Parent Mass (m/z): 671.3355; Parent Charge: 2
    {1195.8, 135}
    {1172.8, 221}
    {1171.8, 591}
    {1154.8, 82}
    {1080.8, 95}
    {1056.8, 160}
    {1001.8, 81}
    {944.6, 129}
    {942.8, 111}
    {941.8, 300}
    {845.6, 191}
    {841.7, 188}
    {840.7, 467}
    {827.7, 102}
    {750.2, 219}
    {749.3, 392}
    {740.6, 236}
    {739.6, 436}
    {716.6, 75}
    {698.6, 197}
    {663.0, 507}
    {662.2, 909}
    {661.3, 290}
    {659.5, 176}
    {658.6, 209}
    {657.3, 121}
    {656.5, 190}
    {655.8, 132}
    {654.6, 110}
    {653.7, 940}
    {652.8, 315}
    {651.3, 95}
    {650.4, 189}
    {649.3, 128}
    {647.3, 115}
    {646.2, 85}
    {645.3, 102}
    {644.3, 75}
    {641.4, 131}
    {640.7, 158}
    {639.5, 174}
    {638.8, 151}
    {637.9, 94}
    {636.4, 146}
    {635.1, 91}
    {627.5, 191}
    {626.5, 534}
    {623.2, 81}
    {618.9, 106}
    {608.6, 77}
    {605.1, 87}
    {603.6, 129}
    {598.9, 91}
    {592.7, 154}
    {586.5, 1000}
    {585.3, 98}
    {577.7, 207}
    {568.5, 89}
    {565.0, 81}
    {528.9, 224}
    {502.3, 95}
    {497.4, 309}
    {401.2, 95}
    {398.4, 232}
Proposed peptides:
- AVDDTTLEVGGHK	confident, 99%
Modifications: none; Precursor error: -0.6 ppm; Intensity explained: 50%; Neutral mass: 1340.656 Da
Marked peaks: y4 (398.4); b4 (401.2); y5 (497.4); b5 (502.3); b6-H2O (585.3); y11++ (586.5); y6-H2O (608.6); y6 (626.5); y6 isotope (627.5); precursor-H2O++ (662.2); b7-H2O (698.6); b7 (716.6); y7 (739.6); y7 isotope (740.6); y8 (840.7); y8 isotope (841.7); b8 (845.6); y9 (941.8); y9 isotope (942.8); b9 (944.6); y10 (1056.8); y11 (1171.8); y11 isotope (1172.8); b12 (1195.8)

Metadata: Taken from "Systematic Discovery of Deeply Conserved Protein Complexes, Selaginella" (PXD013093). The specimen is from Selaginella moellendorffii. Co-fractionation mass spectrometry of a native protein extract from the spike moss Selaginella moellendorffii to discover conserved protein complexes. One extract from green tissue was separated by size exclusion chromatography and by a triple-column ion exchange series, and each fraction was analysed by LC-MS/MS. The sample: run type: fraction series; material: green tissue; extract: native protein extract, size exclusion chromatography; fraction: SEC fraction 23. Proteolytic enzyme: trypsin. Instrument of acquisition: Orbitrap Fusion Lumos. Expect fragment mass errors of up to 0.5 m/z.